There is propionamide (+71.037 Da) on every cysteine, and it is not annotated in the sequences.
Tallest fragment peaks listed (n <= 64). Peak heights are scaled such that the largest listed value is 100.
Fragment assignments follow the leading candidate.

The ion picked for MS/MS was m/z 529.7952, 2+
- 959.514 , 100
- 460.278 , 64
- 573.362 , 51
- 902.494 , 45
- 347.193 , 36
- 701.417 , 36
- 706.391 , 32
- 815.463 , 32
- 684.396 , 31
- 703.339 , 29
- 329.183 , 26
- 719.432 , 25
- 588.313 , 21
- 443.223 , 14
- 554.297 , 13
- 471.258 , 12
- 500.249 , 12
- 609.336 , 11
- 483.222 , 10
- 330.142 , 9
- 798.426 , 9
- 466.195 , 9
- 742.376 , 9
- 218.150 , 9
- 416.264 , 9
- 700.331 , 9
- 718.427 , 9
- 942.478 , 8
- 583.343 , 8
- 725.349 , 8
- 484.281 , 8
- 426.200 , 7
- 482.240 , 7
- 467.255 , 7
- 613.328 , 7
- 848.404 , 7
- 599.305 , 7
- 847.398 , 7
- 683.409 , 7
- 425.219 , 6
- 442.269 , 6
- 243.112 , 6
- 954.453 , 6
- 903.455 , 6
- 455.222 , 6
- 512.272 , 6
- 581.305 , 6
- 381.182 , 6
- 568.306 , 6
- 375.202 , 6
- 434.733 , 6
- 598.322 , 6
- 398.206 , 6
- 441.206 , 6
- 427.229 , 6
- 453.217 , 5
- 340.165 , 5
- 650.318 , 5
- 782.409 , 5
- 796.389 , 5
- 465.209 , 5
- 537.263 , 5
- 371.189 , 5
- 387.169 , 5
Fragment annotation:
y2	218.150
y3-H2O	329.183
int(SNQ)	330.142
b4-H2O	340.165
y3	347.193
y4-H2O	442.269
int(SNQL)	443.223
y4	460.278
y9-H2O++	471.258
y5	573.362
b6-H2O	581.305
b6	599.305
y6-H2O	683.409
y6-NH3	684.396
y6	701.417
y7-NH3	798.426
y7	815.463
y8	902.494
y9-NH3	942.478
y9	959.514
Candidate: VGSNQLIEAK
How sure: confident
Runners-up: none in contention
Modified residues: none
Intensity explained: 57%
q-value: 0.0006
Species: Homo sapiens
Observed mass: 1057.576 Da
Cleavage: one end was not made by the enzyme
Stretches of unproven order: A9-K10

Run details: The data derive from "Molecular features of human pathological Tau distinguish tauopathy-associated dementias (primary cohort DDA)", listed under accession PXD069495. Organism of origin: Homo sapiens. The sample: material: cerebral cortex; clinical group: Alzheimer disease; extract: sarkosyl-insoluble fraction. Peptides were generated by digestion with trypsin. MS/MS acquired on timsTOF Pro.